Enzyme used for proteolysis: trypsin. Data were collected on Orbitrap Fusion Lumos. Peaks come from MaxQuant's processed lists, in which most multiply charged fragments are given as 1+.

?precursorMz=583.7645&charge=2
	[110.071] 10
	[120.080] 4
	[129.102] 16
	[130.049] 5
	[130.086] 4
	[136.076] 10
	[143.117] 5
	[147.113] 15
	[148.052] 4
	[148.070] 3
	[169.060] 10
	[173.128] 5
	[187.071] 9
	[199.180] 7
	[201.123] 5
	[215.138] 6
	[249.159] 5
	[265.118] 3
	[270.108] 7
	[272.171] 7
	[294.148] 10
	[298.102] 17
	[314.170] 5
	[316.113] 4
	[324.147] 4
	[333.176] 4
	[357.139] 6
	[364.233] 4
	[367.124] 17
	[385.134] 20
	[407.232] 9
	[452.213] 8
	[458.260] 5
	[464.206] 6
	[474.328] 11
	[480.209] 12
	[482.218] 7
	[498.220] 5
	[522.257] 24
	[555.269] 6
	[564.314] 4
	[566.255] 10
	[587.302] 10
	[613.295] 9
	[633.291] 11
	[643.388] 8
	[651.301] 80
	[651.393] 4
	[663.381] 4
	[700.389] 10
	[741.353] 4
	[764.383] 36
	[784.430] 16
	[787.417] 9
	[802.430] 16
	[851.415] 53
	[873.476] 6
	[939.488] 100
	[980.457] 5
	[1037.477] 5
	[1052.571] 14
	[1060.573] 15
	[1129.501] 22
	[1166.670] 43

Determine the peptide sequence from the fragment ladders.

Precursor: m/z 583.7645; charge: 2+; neutral mass: 1165.514 Da.

y ladder (C-terminus first), start = water + proton (19.018):
y1 147.113: +128.095 = K
y2 294.148: +147.035 = M(+15.99)
y3 407.232: +113.084 = L/I
y4 522.257: +115.025 = D
y5 651.301: +129.044 = E
y6 764.383: +113.082 = L/I
y7 851.415: +87.032 = S
y8 980.457: +129.042 = E
y9 1037.477: +57.020 = G
How far from the last y ion to MH+? 129.04 = E

b series (read from the N-terminus; start 1.007, a proton):
b? 187.071: +186.064 = a gap that may be W, or A + D, or E + G (this step gives no order)
b? 316.113: +129.042 = E

The peptide comes out as EGESLEDLM(+15.99)K, calculated mass 1165.517 Da. Telling L from I takes more than these masses.

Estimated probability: 99%
Peak identities: y1 = 147.113, y2 = 294.148, y3 = 407.232, y4 = 522.257, y5 = 651.301, y6 = 764.383, y7 = 851.415, y8 = 980.457, y9 = 1037.477, b2 = 187.071, b3 = 316.113, y1-H2O = 129.102, y1-NH3 = 130.086, y4-CH4SO = 458.260, y5-CH4SO = 587.302, y5-H2O = 633.291, y6-CH4SO = 700.389, y7-CH4SO = 787.417, y8-NH3^2 = 482.218, b2-H2O = 169.060, b3-H2O = 298.102, b4-H2O = 385.134, b5-H2O = 498.220